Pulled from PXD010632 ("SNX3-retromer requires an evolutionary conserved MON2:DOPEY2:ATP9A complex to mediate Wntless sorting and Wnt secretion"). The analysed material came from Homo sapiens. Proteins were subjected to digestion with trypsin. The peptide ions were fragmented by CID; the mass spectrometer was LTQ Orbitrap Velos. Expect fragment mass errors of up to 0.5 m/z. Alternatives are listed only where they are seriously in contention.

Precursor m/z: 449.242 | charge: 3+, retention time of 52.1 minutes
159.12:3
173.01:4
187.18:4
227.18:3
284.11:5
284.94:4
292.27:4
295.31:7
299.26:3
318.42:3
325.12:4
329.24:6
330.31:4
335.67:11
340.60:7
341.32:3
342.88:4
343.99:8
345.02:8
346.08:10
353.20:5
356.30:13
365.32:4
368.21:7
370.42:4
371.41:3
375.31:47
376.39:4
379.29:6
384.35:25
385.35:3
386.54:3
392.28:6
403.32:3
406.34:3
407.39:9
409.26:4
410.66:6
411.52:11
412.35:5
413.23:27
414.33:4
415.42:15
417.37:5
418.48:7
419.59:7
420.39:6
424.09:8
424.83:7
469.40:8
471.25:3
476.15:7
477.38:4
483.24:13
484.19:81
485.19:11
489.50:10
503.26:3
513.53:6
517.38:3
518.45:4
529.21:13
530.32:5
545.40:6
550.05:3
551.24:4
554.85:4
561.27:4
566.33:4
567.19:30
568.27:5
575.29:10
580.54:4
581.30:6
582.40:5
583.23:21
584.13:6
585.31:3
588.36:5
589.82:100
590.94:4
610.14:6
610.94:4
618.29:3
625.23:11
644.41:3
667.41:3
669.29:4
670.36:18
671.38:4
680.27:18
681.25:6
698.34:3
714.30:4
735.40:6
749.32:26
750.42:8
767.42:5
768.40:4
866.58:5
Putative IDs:
1. HIGVC[Carbamidomethyl]ISVANNR[Label:13C(6)]: 50%
2. HLGVC[Carbamidomethyl]ISVANNR[Label:13C(6)]: 50%
These differ only by I and L, which have the same mass.
Fragment matches (first sequence):
y3 409.26
b4 407.39
b5 567.19
b6 680.27
b7 767.42
b7++ 384.35
b9++ 469.40
b11++ 583.23
b7-H2O 749.32
b7-H2O++ 375.31
b5 13C 568.27
b6 13C 681.25
b7-H2O 13C 750.42